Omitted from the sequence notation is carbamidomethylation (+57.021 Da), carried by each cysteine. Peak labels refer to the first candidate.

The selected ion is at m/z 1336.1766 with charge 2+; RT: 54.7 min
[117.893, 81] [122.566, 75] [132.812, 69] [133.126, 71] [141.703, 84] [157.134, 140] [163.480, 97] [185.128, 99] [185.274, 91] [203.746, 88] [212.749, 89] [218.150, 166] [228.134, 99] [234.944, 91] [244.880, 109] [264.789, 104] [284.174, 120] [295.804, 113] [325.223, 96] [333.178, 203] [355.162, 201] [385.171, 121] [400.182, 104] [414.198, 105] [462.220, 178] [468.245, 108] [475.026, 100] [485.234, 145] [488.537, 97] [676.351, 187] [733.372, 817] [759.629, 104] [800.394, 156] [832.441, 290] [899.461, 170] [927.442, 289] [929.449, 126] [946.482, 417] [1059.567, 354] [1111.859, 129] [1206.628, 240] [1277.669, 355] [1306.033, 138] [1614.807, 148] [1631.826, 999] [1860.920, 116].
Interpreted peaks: 218.150 y2, 333.178 y3, 462.220 y4, 676.351 y6, 733.372 y7, 832.441 y8, 946.482 y9, 1059.567 y10, 1206.628 y11, 1277.669 y12, 1631.826 y15, 185.128 b2, 927.442 b9, 929.449 y9-NH3, 1614.807 y15-NH3, 157.134 a2, 228.134 internal LN, 355.162 internal PEQ, 400.182 internal NGEV, 414.198 internal LNGE, 468.245 internal LPEQ
Proposed peptide: AILNGEVDDLPEQAFLNVGTIEDAK, secure, 99%
Chemical formula: C117H187N29O42; Explained intensity: 68%; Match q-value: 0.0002; From protein: ATP synthase subunit beta (atpD, A0A0H5B424); Residues: 472-496; Protein's organism: Prevotella intermedia; Measured neutral mass: 2670.339 Da; Order not fixed by the main ion series: A1-I2, L3-D9, P11-Q13, T20-I21, A24-K25

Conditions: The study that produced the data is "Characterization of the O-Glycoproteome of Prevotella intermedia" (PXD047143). Derived from Prevotella intermedia ATCC 25611 = DSM 20706. Conditions of this sample: strain: ATCC 25611. Proteins were cut into peptides with trypsin. For these measurements the instrument was Orbitrap Fusion Lumos.